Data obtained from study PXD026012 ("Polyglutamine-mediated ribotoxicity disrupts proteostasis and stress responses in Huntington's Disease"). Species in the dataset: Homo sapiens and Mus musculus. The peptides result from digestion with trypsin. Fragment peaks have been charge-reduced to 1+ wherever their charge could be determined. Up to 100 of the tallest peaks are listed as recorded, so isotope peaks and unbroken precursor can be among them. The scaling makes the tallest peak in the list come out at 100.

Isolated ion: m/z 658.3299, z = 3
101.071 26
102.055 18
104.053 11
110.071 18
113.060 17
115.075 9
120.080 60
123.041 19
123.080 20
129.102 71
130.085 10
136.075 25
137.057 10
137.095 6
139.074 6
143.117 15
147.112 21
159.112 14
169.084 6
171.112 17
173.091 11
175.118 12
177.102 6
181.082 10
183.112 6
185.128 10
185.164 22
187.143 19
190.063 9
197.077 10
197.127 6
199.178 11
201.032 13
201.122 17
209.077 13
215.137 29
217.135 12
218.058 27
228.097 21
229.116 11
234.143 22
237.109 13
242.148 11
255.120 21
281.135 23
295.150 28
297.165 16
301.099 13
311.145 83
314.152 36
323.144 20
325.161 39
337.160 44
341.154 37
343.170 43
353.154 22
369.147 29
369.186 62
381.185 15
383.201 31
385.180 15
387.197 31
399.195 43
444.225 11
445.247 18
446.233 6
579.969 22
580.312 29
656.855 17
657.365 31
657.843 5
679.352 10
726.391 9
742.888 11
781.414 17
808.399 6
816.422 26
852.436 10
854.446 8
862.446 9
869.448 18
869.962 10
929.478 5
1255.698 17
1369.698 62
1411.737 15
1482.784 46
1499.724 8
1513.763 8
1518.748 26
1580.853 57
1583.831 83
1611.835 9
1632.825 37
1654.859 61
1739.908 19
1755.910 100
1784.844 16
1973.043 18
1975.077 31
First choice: GC[+57.0215]TATLGNFAKATFDAISK 99%
Mods: carbamidomethylation on C2
Calculated mass: 1971.9724 Da
Share of listed intensity explained: 29%
Bonds covered: 9 of 18
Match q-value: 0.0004
Neutral mass: 1971.968 Da
Annotation: imm(F) at 120.080, y1-H2O at 129.102, y1-NH3 at 130.085, y1 at 147.112, a2 at 190.063, y4-NH3++ at 201.122, b2 at 218.058, y2 at 234.143, b3-H2O at 301.099, y7 at 781.414, y8 at 852.436, y17-H2O++ at 869.448, y17-NH3++ at 869.962, y13 at 1369.698, y14 at 1482.784, y15 at 1583.831, y16 at 1654.859, y17 at 1755.910